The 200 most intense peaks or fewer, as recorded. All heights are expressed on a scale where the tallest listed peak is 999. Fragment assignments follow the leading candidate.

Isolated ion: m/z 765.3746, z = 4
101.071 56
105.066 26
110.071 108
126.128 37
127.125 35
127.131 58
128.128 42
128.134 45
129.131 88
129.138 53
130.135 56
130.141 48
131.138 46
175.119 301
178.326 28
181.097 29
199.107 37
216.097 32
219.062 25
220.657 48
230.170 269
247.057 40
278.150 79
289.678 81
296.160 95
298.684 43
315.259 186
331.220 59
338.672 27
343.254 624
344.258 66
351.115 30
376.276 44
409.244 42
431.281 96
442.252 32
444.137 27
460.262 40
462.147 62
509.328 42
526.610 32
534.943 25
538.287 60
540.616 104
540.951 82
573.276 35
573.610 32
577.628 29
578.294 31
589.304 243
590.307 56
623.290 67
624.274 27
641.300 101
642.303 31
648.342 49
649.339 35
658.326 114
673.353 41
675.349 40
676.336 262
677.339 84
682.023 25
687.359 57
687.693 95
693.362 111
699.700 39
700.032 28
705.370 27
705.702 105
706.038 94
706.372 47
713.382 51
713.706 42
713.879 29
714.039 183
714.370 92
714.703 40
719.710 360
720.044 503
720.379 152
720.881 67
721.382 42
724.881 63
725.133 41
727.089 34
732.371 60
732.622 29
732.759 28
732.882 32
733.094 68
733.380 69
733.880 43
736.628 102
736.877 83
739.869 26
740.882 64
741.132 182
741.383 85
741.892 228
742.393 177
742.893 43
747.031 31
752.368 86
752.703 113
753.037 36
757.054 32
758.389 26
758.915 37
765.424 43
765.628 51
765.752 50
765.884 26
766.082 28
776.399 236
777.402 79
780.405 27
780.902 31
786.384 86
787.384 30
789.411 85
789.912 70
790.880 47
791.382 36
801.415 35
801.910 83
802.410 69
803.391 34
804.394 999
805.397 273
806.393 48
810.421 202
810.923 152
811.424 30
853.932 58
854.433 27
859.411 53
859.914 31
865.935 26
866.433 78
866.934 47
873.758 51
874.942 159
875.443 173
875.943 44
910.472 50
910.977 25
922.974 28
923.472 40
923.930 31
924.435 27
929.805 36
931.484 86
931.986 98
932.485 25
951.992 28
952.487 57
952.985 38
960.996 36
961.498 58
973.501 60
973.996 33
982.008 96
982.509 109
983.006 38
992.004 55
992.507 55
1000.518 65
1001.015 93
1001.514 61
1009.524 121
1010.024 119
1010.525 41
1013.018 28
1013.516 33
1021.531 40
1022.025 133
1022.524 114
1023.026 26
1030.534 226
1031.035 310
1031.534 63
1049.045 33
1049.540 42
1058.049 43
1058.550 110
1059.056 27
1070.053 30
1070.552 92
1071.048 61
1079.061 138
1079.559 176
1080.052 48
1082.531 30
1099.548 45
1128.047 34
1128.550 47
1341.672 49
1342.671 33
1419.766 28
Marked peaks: 175.119 = y1 | 331.220 = y2 | 460.262 = y3 | 790.880 = y13++ | 859.411 = y14++ | 573.276 = y14+++ | 923.930 = y15++ | 1128.047 = y19++ | 752.368 = y19+++ | 343.254 = b1 | 589.304 = b3 | 676.336 = b4 | 804.394 = b5 | 1099.548 = b8 | 1341.672 = b10 | 739.869 = b11++ | 982.008 = b16++ | 1030.534 = b17++ | 442.252 = y3-H2O | 713.382 = y12-H3PO4++ | 741.892 = y13-H3PO4++ | 810.421 = y14-H3PO4++ | 874.942 = y15-H3PO4++ | 931.484 = y16-H3PO4++ | 1079.061 = y19-H3PO4++ | 658.326 = b4-H2O | 786.384 = b5-H2O | 1082.531 = b8-NH3 | 803.391 = b13-NH3++ | 1021.531 = b17-H2O++ | 1022.025 = b17-NH3++ | 315.259 = a1 | 648.342 = a4 | 776.399 = a5 | 740.882 = p-H3PO4++++ | 181.097 = internal PT-H2O | 199.107 = internal PT | 216.097 = internal SQ | 219.062 = internal PC(+45.99)-CO | 247.057 = internal PC(+45.99) | 278.150 = internal PPT-H2O | 296.160 = internal PPT | 409.244 = internal PPTI | 462.147 = internal PC(+45.99)SQ | 538.287 = internal PPTIE | 578.294 = internal PTIEH | 675.349 = internal PPTIEH | 101.071 = immonium Q | 110.071 = immonium H | 230.170 = whole tag | 126.128 = tag reporter | 127.125 = tag reporter | 127.131 = tag reporter | 128.128 = tag reporter | 128.134 = tag reporter | 129.131 = tag reporter | 129.138 = tag reporter | 130.135 = tag reporter | 130.141 = tag reporter | 131.138 = tag reporter | 344.258 = b1 M+1 | 573.610 = y14+++ M+1 | 590.307 = b3 M+1 | 649.339 = a4 M+1 | 677.339 = b4 M+1 | 713.879 = y12-H3PO4++ M+1 | 741.132 = p-H3PO4++++ M+1 | 741.383 = p-H3PO4++++ M+2 | 742.393 = y13-H3PO4++ M+1 | 742.893 = y13-H3PO4++ M+2 | 752.703 = y19+++ M+1 | 753.037 = y19+++ M+2 | 777.402 = a5 M+1 | 787.384 = b5-H2O M+1 | 791.382 = y13++ M+1 | 805.397 = b5 M+1 | 806.393 = b5 M+2 | 810.923 = y14-H3PO4++ M+1 | 811.424 = y14-H3PO4++ M+2 | 859.914 = y14++ M+1 | 875.443 = y15-H3PO4++ M+1 | 875.943 = y15-H3PO4++ M+2 | 924.435 = y15++ M+1 | 931.986 = y16-H3PO4++ M+1 | 932.485 = y16-H3PO4++ M+2 | 982.509 = b16++ M+1 | 983.006 = b16++ M+2 | 1022.524 = b17-NH3++ M+1 | 1023.026 = b17-NH3++ M+2 | 1031.035 = b17++ M+1 | 1031.534 = b17++ M+2 | 1079.559 = y19-H3PO4++ M+1 | 1080.052 = y19-H3PO4++ M+2 | 1128.550 = y19++ M+1 | 1342.671 = b10 M+1
Hits: {"(+229.16)-IPC(+45.99)SQPPTIEHGSINLPRSS(+79.97)EERR": "90%", "(+229.16)-IPC(+45.99)SQPPTIEHGS(+79.97)INLPRSSEERR": "5%"}
Too few site-determining ions to place the modification firmly.
Explained intensity: 60%; Bond coverage: 13 of 23; Taxon: Mus musculus; Residues the ladder does not order: P2-C3, P6-T8, G12-L16, R18-E21

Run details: Origin (species): Mus musculus. Recorded for this sample: strain: C57BL/6J; material: quadriceps muscle; extract: TiO2 phosphopeptide enrichment (acetyl-lysine flow-through); sex: female; mixed groups: young, aged, aged + Corylin, pooled reference. Digestion was done with trypsin. Analysis was carried out on Orbitrap Fusion Lumos.